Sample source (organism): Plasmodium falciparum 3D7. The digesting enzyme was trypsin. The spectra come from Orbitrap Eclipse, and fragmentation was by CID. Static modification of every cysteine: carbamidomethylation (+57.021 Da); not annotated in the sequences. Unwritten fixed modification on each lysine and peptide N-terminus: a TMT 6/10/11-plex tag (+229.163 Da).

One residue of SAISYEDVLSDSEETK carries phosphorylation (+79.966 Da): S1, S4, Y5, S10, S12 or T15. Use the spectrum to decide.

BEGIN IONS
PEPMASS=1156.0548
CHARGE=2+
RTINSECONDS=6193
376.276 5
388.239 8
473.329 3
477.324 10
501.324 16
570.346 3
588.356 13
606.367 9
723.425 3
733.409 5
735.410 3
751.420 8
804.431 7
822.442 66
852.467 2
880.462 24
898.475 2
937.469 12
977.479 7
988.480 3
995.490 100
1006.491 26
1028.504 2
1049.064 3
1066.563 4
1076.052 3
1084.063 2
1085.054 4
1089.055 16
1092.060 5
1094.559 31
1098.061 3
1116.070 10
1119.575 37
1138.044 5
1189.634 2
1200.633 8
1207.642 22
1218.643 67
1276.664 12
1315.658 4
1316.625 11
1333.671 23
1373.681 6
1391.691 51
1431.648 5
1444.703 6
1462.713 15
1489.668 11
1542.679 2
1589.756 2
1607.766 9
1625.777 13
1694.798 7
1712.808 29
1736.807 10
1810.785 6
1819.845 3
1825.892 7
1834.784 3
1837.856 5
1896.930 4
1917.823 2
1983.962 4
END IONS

The modification is assigned to S10: SAISYEDVLS(+79.97)DSEETK. Take y5 at 822.442, y6 at 937.469 and b11 at 1489.668: this evidence fits S10 and not S12. The signal assigned to b6 at 880.462, b7 at 995.490 and b8 at 1094.559 is compatible with S10 and not with Y5. S10 accounts for y5 at 822.442, y6 at 937.469 and b11 at 1489.668, which T15 cannot do.

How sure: very high
Identified fragments: {"376.28": "y1", "388.24": "b2", "473.33": "a3", "477.32": "y2", "501.32": "b3", "570.35": "b4-H2O", "588.36": "b4", "606.37": "y3", "723.43": "a5", "733.41": "b5-H2O", "735.41": "y4", "751.42": "b5", "804.43": "y5-H2O", "822.44": "y5", "852.47": "a6", "880.46": "b6", "937.47": "y6", "977.48": "b7-H2O", "995.49": "b7", "1006.49": "y7-H3PO4", "1066.56": "a8", "1094.56": "b8", "1119.58": "y8-H3PO4", "1189.63": "b9-H2O", "1207.64": "b9", "1218.64": "y9-H3PO4", "1276.66": "b10-H3PO4", "1316.63": "y9", "1333.67": "y10-H3PO4", "1391.69": "b11-H3PO4", "1431.65": "y10", "1462.71": "y11-H3PO4", "1489.67": "b11", "1542.68": "y11-H2O", "1607.77": "b13-H3PO4", "1625.78": "y12-H3PO4", "1712.81": "y13-H3PO4", "1736.81": "b14-H3PO4", "1810.79": "y13", "1825.89": "y14-H3PO4", "1834.78": "b14", "1837.86": "b15-H3PO4", "1896.93": "y15-H3PO4", "1917.82": "b15-H2O"}